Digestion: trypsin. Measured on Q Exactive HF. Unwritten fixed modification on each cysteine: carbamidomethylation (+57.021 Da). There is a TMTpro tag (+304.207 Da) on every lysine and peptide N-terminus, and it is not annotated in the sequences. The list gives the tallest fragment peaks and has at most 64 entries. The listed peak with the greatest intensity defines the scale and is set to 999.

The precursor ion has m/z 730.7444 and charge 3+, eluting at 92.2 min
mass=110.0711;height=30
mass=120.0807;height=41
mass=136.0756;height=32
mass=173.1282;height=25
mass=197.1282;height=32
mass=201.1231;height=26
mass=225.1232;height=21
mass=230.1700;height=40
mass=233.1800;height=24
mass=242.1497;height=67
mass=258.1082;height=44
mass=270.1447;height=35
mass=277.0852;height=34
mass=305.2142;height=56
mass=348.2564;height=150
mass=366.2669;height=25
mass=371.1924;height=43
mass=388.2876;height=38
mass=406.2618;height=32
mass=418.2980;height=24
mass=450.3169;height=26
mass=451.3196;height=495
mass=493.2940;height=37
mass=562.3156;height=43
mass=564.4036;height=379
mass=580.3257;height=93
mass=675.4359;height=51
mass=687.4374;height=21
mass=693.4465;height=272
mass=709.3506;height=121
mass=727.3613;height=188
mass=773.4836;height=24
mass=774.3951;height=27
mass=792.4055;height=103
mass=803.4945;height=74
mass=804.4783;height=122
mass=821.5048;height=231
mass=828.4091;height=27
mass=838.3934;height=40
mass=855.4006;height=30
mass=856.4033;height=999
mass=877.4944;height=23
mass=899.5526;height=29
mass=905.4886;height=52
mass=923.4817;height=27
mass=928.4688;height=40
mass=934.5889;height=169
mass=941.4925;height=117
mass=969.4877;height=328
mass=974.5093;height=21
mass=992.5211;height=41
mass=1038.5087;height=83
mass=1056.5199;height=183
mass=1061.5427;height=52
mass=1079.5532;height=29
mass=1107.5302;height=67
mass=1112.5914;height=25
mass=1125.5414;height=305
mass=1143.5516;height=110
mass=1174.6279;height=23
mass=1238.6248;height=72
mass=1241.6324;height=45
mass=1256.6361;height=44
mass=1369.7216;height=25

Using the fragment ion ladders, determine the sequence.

In neutral form, the 3+ precursor at m/z 730.7444 has a mass of 2189.211 Da.

We read the y series from the C-terminus, starting from water plus a proton (19.018):
y1 451.3196: +432.3018 = K(+304.21)
y2 564.4036: +113.0840 = L/I
y3 693.4465: +129.0429 = E
y4 821.5048: +128.0583 = Q
y5 934.5889: +113.0841 = L/I
From the last y ion to the intact peptide (MH+): 1255.63 = an unread stretch

b ions, from the N-terminus, starting at a proton (1.007):
b1 406.2618: +405.2545 = T with the terminal +304.21
b2 493.2940: +87.0322 = S
b3 580.3257: +87.0317 = S
b4 727.3613: +147.0356 = M(+15.99)
b5 856.4033: +129.0420 = E
b6 969.4877: +113.0844 = L/I
b7 1056.5199: +87.0322 = S
b8 1143.5516: +87.0317 = S
b9 1256.6361: +113.0845 = L/I
b10 1369.7216: +113.0855 = L/I

It matches TSSM[Oxidation]EISSILQELK, which is 2189.211 Da by calculation. Caveat: nothing in these steps tells L from I.

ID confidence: high
Annotated peaks: 173.1282 (int(IS-CO)), 201.1231 (int(IS)), 242.1497 (int(LQ)), 258.1082 (int(QE)), 277.0852 (int(M[Oxidation]E)), 305.2142 (whole tag), 371.1924 (int(LQE)), 406.2618 (b1), 451.3196 (y1), 493.2940 (b2), 562.3156 (b3-H2O), 564.4036 (y2), 580.3257 (b3), 675.4359 (y3-H2O), 693.4465 (y3), 709.3506 (b4-H2O), 727.3613 (b4), 792.4055 (b5-CH4SO), 803.4945 (y4-H2O), 804.4783 (y4-NH3), 821.5048 (y4), 828.4091 (a5), 838.3934 (b5-H2O), 856.4033 (b5), 905.4886 (b6-CH4SO), 934.5889 (y5), 941.4925 (a6), 969.4877 (b6), 992.5211 (b7-CH4SO), 1038.5087 (b7-H2O), 1056.5199 (b7), 1079.5532 (b8-CH4SO), 1125.5414 (b8-H2O), 1143.5516 (b8), 1238.6248 (b9-H2O), 1256.6361 (b9), 1369.7216 (b10)